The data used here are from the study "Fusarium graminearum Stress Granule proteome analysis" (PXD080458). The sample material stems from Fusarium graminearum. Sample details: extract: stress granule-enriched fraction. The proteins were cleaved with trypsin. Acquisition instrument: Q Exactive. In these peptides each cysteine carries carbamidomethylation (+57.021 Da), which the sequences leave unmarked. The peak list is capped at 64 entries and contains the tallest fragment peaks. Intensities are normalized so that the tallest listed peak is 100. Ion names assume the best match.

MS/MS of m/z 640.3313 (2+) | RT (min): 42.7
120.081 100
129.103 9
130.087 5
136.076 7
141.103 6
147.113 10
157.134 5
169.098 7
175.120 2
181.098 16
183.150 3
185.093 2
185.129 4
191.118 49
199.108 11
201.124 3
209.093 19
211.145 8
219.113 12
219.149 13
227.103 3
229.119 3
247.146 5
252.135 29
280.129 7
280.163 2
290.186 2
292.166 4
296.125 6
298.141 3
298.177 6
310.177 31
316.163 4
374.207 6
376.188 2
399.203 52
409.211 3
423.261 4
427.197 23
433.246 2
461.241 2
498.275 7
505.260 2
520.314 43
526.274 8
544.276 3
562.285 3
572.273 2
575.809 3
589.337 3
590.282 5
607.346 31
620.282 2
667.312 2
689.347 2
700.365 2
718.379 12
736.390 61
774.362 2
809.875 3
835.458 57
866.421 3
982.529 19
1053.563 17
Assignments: [(120.081, "immonium F"), (129.103, "y1-H2O"), (130.087, "y1-NH3"), (136.076, "immonium Y"), (141.103, "int. PA-CO"), (147.113, "y1"), (169.098, "int. PA"), (183.150, "int. PL-CO"), (185.093, "int. SP"), (191.118, "int. AF-CO"), (199.108, "a2"), (201.124, "int. VE-CO"), (209.093, "b2-H2O"), (211.145, "int. PL"), (219.113, "int. AF"), (219.149, "int. FV-CO"), (227.103, "b2"), (229.119, "int. VE"), (247.146, "int. FV"), (280.129, "b3-H2O"), (292.166, "y2-H2O"), (298.141, "b3"), (298.177, "int. SPL"), (310.177, "y2"), (374.207, "int. PLY"), (376.188, "int. FVE"), (423.261, "y3"), (427.197, "b4-H2O"), (461.241, "int. SPLY"), (520.314, "y4"), (544.276, "b5"), (575.809, "y10^2"), (589.337, "y5-H2O"), (607.346, "y5"), (718.379, "y6-H2O"), (736.390, "y6"), (835.458, "y7"), (982.529, "y8"), (1053.563, "y9")]
Assignment: EPAFVESPLYK
Posterior probability: 0.99
Mods: none | Matched intensity: 78% | Backbone bonds with an ion: 10 of 10 | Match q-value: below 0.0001 | Source protein: Malate dehydrogenase (FUG_LOCUS477691, A0A2H3HBP4) | Protein's organism: Gibberella zeae | Stretches of unproven order: none